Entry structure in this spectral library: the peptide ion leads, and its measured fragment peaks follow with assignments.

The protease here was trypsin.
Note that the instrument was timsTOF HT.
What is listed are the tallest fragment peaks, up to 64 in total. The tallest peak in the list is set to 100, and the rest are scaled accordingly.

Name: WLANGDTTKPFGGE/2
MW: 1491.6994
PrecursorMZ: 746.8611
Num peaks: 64
232.141 4
272.175 17 a_2+
300.156 5
300.171 13 b_2+
336.108 4
357.177 8
361.183 11
371.208 7 b_3+
395.194 4
412.220 15
449.190 5
460.221 3
485.249 5 b_4+
488.217 14 y_5-H2O+
490.226 23
503.232 3
506.225 24 y_5+
548.255 3
559.252 3
560.759 4
571.256 4
603.310 15
634.319 5 y_6+
635.254 17
640.273 3 b_6-NH3+
657.297 4 b_6+
670.326 8
688.332 4
704.358 15
706.334 10
706.850 3
715.854 16
716.311 5
734.323 32
735.364 8 y_7+
737.852 7 parent-H2O++
761.381 100
791.344 6
836.415 13 y_8+
860.448 47
892.394 4
943.493 6
951.447 4 y_9+
987.484 10 b_9+
1007.483 52
1008.467 13 y_10+
1122.509 9 y_11+
1131.549 5
1133.515 3
1138.520 7
1138.527 15
1175.517 3
1176.519 5 y_12-NH3+
1193.544 39 y_12+
1195.549 42
1244.633 6
1263.568 3
1289.617 7 y_13-NH3+
1306.631 4 y_13+
1308.635 95
1437.678 6
1439.644 3
1457.663 13
1475.687 74
How sure: near certain

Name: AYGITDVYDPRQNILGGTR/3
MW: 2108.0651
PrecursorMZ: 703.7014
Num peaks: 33
292.127 8 b_3+
292.133 4
377.222 3
503.292 2 y_5+
506.260 2 b_5+
515.197 2
613.839 3 y_11++
618.324 3
618.333 3
680.357 2
695.364 7 y_12++
695.379 4
720.366 2 b_7+
733.344 2
744.912 3 y_13++
745.344 1
745.397 4
802.411 7 y_14++
834.398 13
835.390 3
853.419 4
937.544 1
939.999 2
947.481 9
1111.635 100 y_10+
1603.848 6 y_14+
1604.814 13
1704.871 68 y_15+
1817.953 9 y_16+
1874.973 56 y_17+
2091.068 3
2109.055 7
2109.103 7
How sure: near certain

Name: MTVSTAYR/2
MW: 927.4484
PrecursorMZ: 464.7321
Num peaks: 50
314.153 2 b_3-H2O+
321.155 3 y_2-NH3+
338.181 3 y_2+
348.689 2 y_6++
390.207 3 y_7-H2O++
409.217 6 y_3+
416.259 2
448.731 3
487.301 8
510.267 23 y_4+
544.253 2
561.283 4
568.291 2
579.294 2 y_5-H2O+
580.277 2 y_5-NH3+
597.286 6
597.300 100 y_5+
601.328 2
616.344 11
640.319 2
640.333 5
644.358 2
654.348 2
678.353 3 y_6-H2O+
685.361 2
696.342 4
696.370 90 y_6+
703.375 38
716.309 7
743.412 2
753.392 2
753.415 2
761.388 1
779.390 2
779.409 3 y_7-H2O+
797.417 45 y_7+
797.436 3
807.397 3
807.414 2
816.462 2
826.447 6
867.417 2
868.403 2
884.497 2
892.476 1
909.409 2
910.446 3
927.449 4
928.534 2
931.569 1
How sure: near certain